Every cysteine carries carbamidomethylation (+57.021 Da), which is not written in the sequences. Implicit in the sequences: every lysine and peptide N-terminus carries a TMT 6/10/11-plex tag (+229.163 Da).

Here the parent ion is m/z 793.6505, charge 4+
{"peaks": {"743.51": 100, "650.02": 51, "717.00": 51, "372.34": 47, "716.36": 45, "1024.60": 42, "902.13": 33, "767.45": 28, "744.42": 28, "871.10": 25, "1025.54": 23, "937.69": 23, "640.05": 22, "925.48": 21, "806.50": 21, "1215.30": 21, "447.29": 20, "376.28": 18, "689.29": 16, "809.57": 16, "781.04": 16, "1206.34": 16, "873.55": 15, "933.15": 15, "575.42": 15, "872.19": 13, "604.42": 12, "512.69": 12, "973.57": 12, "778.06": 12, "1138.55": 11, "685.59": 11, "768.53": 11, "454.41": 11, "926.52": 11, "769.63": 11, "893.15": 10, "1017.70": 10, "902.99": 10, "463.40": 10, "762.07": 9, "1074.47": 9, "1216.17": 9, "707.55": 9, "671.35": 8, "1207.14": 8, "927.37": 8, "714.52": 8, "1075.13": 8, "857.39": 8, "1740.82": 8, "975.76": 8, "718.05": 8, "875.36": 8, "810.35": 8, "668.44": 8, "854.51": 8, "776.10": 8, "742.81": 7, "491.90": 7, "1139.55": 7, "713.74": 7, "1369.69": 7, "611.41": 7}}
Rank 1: YFQVSAVNCAGQGEPITM[Oxidation]TEPAQAK
Confidence: likely
Alternatives: YFQVSAVNCAGQGEP[Oxidation]ITMTEPAQAK - unlikely
The fragments leave the site open.
Protein: Titin (Ttn, A2ASS6)
Protein positions: 29028-29052
Protein's organism: Mus musculus
Annotation for the first candidate:
mz,ion
743.51,y5
650.02,b9 2+
372.34,y5 2+
716.36,y11 2+
1024.60,b7
902.13,y15 2+
767.45,b4
744.42,y5 isotope
871.10,b14 2+
1025.54,b7 isotope
937.69,y16 2+
925.48,b6
806.50,b13 2+
1215.30,b20 2+
447.29,y2
376.28,y1
809.57,y13 2+
781.04,y12 2+
1206.34,b20-H2O 2+
873.55,y14 2+
575.42,y3
973.57,y7
778.06,b12 2+
1138.55,b8
685.59,b10 2+
768.53,b4 isotope
926.52,b6 isotope
893.15,y15-H2O 2+
1017.70,y17 2+ or b17-H2O 2+
463.40,b6 2+
1074.47,y18 2+
1740.82,b14
668.44,b3
1139.55,b8 isotope
1369.69,b10
611.41,y9 2+

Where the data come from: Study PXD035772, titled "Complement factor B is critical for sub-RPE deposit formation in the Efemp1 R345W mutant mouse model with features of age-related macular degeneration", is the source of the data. The sample analysed here came from Mus musculus. The proteins had been digested by trypsin. Fragmentation was carried out by CID, with Orbitrap Fusion Lumos as the instrument. MS2 resolution: low (0.5 m/z tolerance).